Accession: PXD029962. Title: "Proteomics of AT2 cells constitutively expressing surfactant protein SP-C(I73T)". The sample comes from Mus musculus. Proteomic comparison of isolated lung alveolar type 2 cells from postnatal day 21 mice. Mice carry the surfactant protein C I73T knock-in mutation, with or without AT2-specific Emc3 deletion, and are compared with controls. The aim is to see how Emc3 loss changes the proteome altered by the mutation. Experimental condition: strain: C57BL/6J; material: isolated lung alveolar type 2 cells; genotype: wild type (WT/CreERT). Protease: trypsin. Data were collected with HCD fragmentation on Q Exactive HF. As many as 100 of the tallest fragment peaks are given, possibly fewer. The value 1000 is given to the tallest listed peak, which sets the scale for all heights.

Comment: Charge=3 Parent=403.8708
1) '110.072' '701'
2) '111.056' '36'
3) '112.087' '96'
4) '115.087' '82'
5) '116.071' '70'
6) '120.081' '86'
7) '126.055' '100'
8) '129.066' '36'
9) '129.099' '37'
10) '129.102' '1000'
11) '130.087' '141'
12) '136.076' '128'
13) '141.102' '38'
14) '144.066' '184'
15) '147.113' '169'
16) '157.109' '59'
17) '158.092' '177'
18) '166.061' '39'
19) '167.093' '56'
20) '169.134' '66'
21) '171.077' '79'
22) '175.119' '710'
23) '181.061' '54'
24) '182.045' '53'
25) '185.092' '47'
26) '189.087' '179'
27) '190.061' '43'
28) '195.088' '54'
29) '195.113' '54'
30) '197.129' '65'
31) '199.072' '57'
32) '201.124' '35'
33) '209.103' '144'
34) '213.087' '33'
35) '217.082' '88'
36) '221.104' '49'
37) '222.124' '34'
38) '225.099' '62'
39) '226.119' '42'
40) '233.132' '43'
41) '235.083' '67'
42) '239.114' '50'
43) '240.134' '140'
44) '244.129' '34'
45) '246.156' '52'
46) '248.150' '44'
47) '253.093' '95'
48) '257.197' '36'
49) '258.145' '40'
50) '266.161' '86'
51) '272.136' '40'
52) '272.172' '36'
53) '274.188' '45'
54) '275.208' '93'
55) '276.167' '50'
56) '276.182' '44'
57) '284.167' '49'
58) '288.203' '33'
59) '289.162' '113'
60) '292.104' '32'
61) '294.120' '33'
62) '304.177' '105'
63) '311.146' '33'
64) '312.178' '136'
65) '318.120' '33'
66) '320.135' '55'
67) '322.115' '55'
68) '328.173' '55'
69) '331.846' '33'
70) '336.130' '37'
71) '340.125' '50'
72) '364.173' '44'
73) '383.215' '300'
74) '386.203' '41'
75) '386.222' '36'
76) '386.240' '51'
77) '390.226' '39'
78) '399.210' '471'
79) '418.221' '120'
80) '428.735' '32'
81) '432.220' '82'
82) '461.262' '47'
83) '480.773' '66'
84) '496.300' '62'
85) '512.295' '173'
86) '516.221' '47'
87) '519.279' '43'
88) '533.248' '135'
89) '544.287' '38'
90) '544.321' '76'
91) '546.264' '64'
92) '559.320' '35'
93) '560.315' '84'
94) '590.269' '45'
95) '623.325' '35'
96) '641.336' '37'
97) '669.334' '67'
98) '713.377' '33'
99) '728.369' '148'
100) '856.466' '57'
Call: DTHKSEIAH[+15.9949]R, probability 75% / none of these, probability 25%
Measured neutral mass: 1208.591 Da
Marked peaks:
m/z 175.12: y1
m/z 110.07: imm(H)
m/z 399.21: y3
m/z 189.09: a2
m/z 158.09: y1-NH3
m/z 512.30: y4
m/z 728.37: y6
m/z 112.09: imm(R-NH3)
m/z 217.08: b2
m/z 157.11: y1-H2O
m/z 856.47: y7
m/z 199.07: b2-H2O
m/z 328.17: y2
m/z 336.13: b3-H2O
m/z 641.34: y5
m/z 623.33: y5-H2O
m/z 311.15: y2-NH3
m/z 331.85: y8(3+)
m/z 428.74: y7(2+)